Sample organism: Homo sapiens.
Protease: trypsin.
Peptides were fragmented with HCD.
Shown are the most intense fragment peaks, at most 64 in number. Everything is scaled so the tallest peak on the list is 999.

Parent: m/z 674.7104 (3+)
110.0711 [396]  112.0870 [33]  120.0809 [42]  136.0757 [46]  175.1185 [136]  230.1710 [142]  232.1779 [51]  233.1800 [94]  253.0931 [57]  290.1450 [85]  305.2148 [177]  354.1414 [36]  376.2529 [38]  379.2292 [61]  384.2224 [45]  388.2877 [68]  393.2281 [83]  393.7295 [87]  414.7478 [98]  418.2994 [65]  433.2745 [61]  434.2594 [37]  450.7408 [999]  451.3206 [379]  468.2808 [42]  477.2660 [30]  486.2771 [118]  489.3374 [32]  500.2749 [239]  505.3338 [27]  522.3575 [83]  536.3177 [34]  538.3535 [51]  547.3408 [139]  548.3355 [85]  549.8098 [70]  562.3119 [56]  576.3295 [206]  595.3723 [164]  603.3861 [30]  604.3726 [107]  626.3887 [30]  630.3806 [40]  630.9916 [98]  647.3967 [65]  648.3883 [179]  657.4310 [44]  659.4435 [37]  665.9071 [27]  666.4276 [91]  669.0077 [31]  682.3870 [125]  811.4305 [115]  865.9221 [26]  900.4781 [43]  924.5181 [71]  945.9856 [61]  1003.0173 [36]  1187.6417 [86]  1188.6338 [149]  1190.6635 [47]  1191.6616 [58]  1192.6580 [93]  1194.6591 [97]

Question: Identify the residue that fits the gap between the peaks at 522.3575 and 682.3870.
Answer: The gap equals 160.0295 and corresponds to cysteine (C) with carbamidomethylation, which has a residue mass of 160.0306.

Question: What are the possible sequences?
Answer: [TMTpro]-LETHDVVIEC[Carbamidomethyl]AK[TMTpro]
Estimated confidence: 0.99

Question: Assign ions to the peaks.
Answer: 450.7408 -> b5 2+, 110.0711 -> immonium H, 451.3206 -> y1, 500.2749 -> b6 2+, 648.3883 -> b3, 305.2148 -> whole tag, 547.3408 -> b2, 682.3870 -> y3, 811.4305 -> y4, 393.2281 -> b4 2+, 522.3575 -> y2, 924.5181 -> y5, 549.8098 -> b7 2+, 418.2994 -> b1, 253.0931 -> internal HD, 384.2224 -> b4-H2O 2+, 900.4781 -> b5, 630.3806 -> b3-H2O, 354.1414 -> internal THD, 505.3338 -> y2-NH3

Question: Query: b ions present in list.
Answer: b1, b2, b3, b4, b5, b6 and b7.

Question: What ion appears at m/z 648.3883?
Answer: The ion observed at m/z 648.3883 is b3. It represents the first 3 residues (LET), charge 1+.

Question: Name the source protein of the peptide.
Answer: Hamartin (TSC1, Q92574), residues 250 to 261.